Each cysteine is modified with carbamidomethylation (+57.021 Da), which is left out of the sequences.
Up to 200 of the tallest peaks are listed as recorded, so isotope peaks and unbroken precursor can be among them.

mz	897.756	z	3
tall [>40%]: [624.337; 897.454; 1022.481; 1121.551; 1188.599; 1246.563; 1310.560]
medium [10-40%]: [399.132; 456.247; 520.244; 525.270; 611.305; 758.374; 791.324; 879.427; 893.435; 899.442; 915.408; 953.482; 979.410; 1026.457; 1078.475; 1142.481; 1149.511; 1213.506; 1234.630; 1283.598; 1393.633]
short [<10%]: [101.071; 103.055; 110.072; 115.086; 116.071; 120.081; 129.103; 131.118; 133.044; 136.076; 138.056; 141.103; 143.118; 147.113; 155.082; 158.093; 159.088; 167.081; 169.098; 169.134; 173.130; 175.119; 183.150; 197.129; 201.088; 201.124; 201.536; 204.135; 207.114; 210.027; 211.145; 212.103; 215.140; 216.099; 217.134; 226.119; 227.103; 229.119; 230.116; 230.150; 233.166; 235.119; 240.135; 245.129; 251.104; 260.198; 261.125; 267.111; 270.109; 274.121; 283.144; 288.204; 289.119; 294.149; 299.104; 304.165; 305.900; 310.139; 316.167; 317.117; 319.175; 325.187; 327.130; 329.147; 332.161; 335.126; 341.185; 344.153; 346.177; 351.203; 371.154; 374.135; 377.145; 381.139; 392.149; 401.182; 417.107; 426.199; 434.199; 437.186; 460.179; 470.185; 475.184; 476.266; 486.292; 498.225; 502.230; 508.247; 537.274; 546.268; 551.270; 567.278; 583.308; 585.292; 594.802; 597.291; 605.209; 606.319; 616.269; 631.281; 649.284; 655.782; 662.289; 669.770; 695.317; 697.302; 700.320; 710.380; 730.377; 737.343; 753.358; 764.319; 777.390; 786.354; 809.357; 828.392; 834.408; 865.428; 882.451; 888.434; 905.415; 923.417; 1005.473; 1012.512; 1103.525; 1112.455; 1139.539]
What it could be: {"VPNDVVPGDEVLFPAYSQDEPEM(ox)K": 0.99}
Molecular formula: C119H179N27O42S
Theoretical neutral mass: 2690.2422 Da
Backbone bonds with an ion: 17 of 23
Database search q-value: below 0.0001
Protein match: 10 kDa chaperonin, putative (BN1205_021320, A0A0F7V4K0)
Taxon: Toxoplasma gondii
Order not fixed by the main ion series: V1-P2, N3-D4, P7-D9, S17-Q18, P21-E22
Fragment annotation: 1022.481 (b10), 1310.560 (y11), 1246.563 (y11-CH4SO), 1121.551 (b11), 624.337 (b6), 979.410 (y8), 520.244 (y4), 1078.475 (y9-CH4SO), 525.270 (b5), 1234.630 (b12), 1213.506 (y10), 893.435 (b9), 1142.481 (y9), 915.408 (y8-CH4SO), 1149.511 (y10-CH4SO), 611.305 (int PGDEVL), 456.247 (y4-CH4SO), 1393.633 (y12-CH4SO), 426.199 (b4), 655.782 (y11²⁺), 764.319 (y6), 649.284 (y5), 585.292 (y5-CH4SO), 700.320 (y6-CH4SO), 120.081 (Imm-F), 606.319 (b6-H2O), 631.281 (y5-H2O), 270.109 (int PGD), 327.130 (int PND), 508.247 (b5-NH3), 332.161 (int PAY), 294.149 (y2), 169.098 (int PA), 502.230 (y4-H2O), 136.076 (Imm-Y), 129.103 (y1-H2O), 212.103 (int PN), 245.129 (int FP), 141.103 (int PA-CO), 316.167 (int FPA), 230.150 (y2-CH4SO), 229.119 (int EV), 201.124 (int EV-CO), 227.103 (int EP), 197.129 (b2), 147.113 (y1), 251.104 (int YS), 329.147 (int NDV), 216.099 (int SQ), 217.134 (int FP-CO), 169.134 (a2), 155.082 (int PG), 101.071 (Imm-Q)

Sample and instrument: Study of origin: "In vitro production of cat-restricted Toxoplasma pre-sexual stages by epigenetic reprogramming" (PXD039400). Species in the dataset: Homo sapiens and Toxoplasma gondii RH. Sample details: strain: RH AP2XII-1 mAID / AP2XI-2 mAID; material: infected human foreskin fibroblast cells; genotype: AP2XII-1 and AP2XI-2 conditional double knockdown (auxin-inducible degron); treatment: indole-3-acetic acid (AP2 depletion); time: 48 h; medium: DMEM with 10% fetal bovine serum. Enzyme: trypsin. Mass spectrometer: Q Exactive HF.